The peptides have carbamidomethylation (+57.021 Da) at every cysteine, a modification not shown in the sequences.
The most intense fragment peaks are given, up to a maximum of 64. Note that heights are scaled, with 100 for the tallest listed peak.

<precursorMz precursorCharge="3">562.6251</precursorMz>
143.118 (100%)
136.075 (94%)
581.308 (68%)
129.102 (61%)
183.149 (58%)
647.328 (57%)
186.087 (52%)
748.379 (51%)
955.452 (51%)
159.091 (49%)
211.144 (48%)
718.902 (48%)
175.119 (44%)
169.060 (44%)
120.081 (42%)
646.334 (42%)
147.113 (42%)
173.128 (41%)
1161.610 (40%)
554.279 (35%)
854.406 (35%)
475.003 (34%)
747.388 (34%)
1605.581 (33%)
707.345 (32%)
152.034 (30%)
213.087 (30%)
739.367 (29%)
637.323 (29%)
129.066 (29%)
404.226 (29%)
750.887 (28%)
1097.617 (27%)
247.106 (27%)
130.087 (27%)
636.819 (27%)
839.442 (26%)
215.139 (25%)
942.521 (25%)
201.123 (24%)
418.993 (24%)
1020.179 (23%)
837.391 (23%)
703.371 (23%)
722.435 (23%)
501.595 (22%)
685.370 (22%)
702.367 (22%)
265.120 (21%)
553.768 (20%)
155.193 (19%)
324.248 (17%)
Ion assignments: y1 at 175.119 | y7 at 837.391 | y10 at 1161.610 | y10++ at 581.308 | y12++ at 702.367 | y13++ at 750.887 | b2 at 186.087 | y11-H2O++ at 636.819 | y11-NH3++ at 637.323 | y13-CH4SO++ at 718.902 | b2-NH3 at 169.060 | Y immonium at 136.075
Proposed sequence: GQPLEPKVYTM[Oxidation]GPPR
Certainty: very low
Measured neutral mass: 1684.853 Da

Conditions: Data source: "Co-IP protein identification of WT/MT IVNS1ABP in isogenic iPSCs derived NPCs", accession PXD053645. Material from Homo sapiens was analysed. IVNS1ABP co-immunoprecipitation from NPC lysates; EasyPep reduction, alkylation, digestion and cleanup; EASY-nLC 1200 C18 nano-LC, 30 min gradient, Orbitrap Exploris 480 positive mode HCD MS/MS; Proteome Discoverer 2.5. Conditions of this sample: material: iPSC-derived neural progenitor cells; extract: IVNS1ABP antibody co-immunoprecipitation. Protein digestion was performed with trypsin. Fragmented by HCD.